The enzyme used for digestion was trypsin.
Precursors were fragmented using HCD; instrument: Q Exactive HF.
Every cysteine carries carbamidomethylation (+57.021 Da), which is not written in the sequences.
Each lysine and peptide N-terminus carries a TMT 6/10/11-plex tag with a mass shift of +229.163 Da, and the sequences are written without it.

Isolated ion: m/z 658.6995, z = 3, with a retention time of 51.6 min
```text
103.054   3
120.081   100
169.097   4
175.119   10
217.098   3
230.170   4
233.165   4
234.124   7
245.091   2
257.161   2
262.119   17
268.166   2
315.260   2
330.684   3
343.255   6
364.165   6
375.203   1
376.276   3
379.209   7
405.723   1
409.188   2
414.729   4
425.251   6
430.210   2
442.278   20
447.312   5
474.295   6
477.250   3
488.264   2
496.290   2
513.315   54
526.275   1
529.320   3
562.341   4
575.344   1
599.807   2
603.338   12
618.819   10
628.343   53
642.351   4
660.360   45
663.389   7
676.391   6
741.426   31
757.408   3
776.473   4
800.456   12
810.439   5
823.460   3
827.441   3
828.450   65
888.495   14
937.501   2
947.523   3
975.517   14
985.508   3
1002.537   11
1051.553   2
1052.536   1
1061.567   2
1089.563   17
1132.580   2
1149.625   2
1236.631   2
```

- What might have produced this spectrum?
  1. EVAFFNNFLTDAK, near certain

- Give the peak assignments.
  120.081 Imm-F; 230.170 tag ion; 375.203 internal-NFL; 376.276 y1; 409.188 internal-FFN; 447.312 y2; 529.320 b3; 562.341 y3; 663.389 y4; 676.391 b4; 776.473 y5; 823.460 b5; 937.501 b6; 1051.553 b7

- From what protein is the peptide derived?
  Arsenite-resistance protein 2 (Srrt, A0A8I6AM26), residues 745 to 757.

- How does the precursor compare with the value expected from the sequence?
  Taking 658.6961 as the calculated m/z, the error equals +5.2 ppm.

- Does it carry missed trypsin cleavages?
  The peptide contains none.

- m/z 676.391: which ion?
  m/z 676.391, ion b4, the first 4 residues (EVAF), charge 1+.